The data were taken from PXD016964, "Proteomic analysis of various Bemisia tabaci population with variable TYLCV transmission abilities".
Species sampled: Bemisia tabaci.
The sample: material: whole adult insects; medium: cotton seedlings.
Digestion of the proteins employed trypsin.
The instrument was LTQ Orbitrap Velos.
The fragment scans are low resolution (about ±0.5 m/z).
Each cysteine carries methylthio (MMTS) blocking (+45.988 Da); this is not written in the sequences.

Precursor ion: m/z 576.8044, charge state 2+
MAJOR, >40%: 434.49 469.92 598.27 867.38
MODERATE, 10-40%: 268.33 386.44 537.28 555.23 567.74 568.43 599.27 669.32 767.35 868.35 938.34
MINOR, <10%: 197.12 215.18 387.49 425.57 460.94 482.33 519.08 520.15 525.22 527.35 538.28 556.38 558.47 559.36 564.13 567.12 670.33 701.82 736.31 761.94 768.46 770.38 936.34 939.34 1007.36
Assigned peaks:
598.27: y5
669.32: y6
770.38: y7
867.38: y8
434.49: y8++
938.34: y9
469.92: y9++
520.15: y10++
215.18: b2
555.23: b6
767.35: b8
197.12: b2-H2O
537.28: b6-H2O
527.35: a6
567.74: precursor-H2O++
556.38: b6 M+1
599.27: y5 M+1
670.33: y6 M+1
768.46: b8 M+1
868.35: y8 M+1
939.34: y9 M+1
Candidate peptides:
1. LTAPTAPDPNR	99%
Elemental formula: C49H81N15O17
Theoretical neutral mass: 1151.5935 Da
Intensity explained: 80%
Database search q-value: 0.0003
Protein: Zasp-like motif domain-containing protein (BEMITA_LOCUS12184, A0A9P0AMC1)
Location: 155-165
Organism: Bemisia tabaci
Measured neutral mass: 1151.594 Da
Stretches of unproven order: P7-D8, P9-R11